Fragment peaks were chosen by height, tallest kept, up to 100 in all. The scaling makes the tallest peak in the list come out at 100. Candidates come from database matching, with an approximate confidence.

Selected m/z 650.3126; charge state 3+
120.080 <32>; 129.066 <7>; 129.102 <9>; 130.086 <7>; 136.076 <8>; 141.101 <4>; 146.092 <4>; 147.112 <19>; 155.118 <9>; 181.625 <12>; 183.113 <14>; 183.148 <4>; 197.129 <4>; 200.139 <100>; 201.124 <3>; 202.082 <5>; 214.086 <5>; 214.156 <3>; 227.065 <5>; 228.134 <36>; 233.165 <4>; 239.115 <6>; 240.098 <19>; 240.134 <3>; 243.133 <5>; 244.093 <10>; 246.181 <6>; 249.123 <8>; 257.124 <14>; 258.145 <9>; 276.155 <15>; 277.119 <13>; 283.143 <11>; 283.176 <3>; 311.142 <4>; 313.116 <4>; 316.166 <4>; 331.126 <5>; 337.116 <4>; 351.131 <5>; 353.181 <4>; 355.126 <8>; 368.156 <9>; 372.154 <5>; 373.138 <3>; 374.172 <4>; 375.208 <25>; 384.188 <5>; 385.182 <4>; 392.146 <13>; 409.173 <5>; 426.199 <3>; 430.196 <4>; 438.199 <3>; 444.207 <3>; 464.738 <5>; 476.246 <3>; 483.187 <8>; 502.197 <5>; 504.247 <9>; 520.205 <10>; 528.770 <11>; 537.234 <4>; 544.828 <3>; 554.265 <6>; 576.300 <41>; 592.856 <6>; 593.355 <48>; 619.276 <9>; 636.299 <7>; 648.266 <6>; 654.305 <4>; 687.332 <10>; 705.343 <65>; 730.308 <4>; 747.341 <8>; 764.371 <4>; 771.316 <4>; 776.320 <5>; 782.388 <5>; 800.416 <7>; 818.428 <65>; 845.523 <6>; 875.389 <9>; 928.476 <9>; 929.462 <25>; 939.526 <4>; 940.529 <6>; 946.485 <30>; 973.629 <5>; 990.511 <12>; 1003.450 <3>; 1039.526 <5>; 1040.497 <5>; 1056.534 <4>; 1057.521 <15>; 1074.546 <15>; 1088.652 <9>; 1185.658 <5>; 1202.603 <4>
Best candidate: NLFEDQQQQLESNVEK
Assignment confidence: 99%
Mass error: -0.7 ppm | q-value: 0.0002 | Residues the ladder does not order: N1-L2, S12-V14
Identified fragments: 147.11 y1, 276.16 y2, 576.30 y5, 705.34 y6, 353.18 y6++, 818.43 y7, 946.49 y8, 1074.55 y9, 1202.60 y10, 228.13 b2, 375.21 b3, 504.25 b4, 619.28 b5, 747.34 b6, 875.39 b7, 1003.45 b8, 129.10 y1-H2O, 130.09 y1-NH3, 258.15 y2-H2O, 687.33 y6-H2O, 800.42 y7-H2O, 928.48 y8-H2O, 929.46 y8-NH3, 464.74 y8-H2O++, 1056.53 y9-H2O, 1057.52 y9-NH3, 528.77 y9-H2O++, 730.31 b6-NH3, 200.14 a2, 202.08 int. SN, 243.13 int. LE, 244.09 int. DQ, 249.12 int. FE-CO, 257.12 int. QQ, 277.12 int. FE, 313.12 int. ESN-H2O, 331.13 int. ESN, 355.13 int. EDQ-H2O, 372.15 int. DQQ, 373.14 int. EDQ, 385.18 int. QQQ, 392.15 int. FED, 430.20 int. ESNV, 444.21 int. LESN, 520.21 int. FEDQ, 120.08 immonium F

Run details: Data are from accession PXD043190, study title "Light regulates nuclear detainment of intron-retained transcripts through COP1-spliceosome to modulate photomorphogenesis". Sample from Arabidopsis thaliana. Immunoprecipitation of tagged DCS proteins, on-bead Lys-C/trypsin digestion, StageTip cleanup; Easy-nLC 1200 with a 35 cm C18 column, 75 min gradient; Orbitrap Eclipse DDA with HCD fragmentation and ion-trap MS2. Conditions of this sample: genotype: DCS3 overexpression (HA tag); treatment: immunoprecipitation bait DCS3 (HA tag). Digested with trypsin. Fragmentation type: HCD.